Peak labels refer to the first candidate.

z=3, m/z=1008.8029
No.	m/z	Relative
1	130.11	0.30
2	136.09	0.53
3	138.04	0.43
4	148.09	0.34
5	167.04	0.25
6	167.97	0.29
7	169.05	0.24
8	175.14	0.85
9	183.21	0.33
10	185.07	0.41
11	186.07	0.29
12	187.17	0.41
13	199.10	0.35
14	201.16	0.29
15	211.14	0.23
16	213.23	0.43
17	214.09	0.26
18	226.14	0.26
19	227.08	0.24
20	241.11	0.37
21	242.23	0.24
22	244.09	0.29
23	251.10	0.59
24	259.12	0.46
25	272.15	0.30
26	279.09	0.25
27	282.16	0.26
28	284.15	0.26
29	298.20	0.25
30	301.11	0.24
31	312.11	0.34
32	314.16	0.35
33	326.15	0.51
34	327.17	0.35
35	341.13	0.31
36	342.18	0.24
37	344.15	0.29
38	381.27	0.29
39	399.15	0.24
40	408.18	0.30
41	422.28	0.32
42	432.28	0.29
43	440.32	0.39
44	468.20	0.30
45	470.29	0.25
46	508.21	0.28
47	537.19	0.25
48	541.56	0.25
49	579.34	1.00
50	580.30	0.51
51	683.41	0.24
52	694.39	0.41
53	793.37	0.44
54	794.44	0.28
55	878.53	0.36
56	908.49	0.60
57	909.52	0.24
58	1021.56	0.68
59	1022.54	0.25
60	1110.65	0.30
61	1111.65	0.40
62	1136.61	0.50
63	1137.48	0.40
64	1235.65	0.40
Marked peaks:
ion	m/z
y1 +R	175.14
y4 +AAD	432.28
y5 +F	579.34
y6 +D	694.39
y7 +V	793.37
y8 +D	908.49
y9 +L	1021.56
y10 +D	1136.61
y11 +V	1235.65
b2 +KP	226.14
b4 +IT	440.32
b8	878.53
b10 +MT	1110.65
y2-H2O	272.15
y3-NH3	344.15
b4-H2O	422.28
y5 isotope	580.30
y7 isotope	794.44
y9 isotope	1022.54
y10 isotope	1137.48
Candidates: {"KPITPDLLMTPS[Phospho]DQGDVDLDVDFAADR": "uncertain, 60%", "KPITPDLLMT[Phospho]PSDQGDVDLDVDFAADR": "outside chance, 35%"}
The peaks do not settle the modification site.
From protein: Sodium-dependent proline transporter (Slc6a7, Q6PGE7)
Location: 11-37
Organism: Mus musculus

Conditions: Organism of origin: Mus musculus. Instrument for these spectra: Orbitrap Fusion Lumos. MS2 resolution: low (0.5 m/z tolerance).